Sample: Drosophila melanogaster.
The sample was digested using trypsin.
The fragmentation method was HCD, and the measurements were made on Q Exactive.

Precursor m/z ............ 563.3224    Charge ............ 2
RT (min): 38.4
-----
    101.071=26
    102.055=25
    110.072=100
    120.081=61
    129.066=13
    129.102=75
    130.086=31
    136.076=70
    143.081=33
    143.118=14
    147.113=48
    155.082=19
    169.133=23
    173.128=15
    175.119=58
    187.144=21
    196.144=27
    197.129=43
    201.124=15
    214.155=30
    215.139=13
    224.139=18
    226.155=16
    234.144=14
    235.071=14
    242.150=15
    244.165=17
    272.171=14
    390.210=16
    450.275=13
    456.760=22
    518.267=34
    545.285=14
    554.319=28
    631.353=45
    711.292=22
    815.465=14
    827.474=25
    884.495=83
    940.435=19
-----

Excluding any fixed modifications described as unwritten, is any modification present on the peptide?
None to report.

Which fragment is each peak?
175.119 y1 | 390.210 y3 | 518.267 y4 | 631.353 y5 | 827.474 y7 | 884.495 y8 | 242.150 b2 | 224.139 b2-H2O | 101.071 a1 | 214.155 a2 | 554.319 prec-H2O(2+)

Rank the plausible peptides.
QLGPVLQSQR
Estimated probability: 0.99
Not ruled out: none

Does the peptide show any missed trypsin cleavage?
Count: 0.

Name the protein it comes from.
Uncharacterized protein, isoform B (EP(2)2054, A1Z9K0), residues 797 to 806; it is shared, with other genes numbering 2.

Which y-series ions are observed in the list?
y1, y3, y4, y5, y7 and y8.

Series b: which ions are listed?
b2.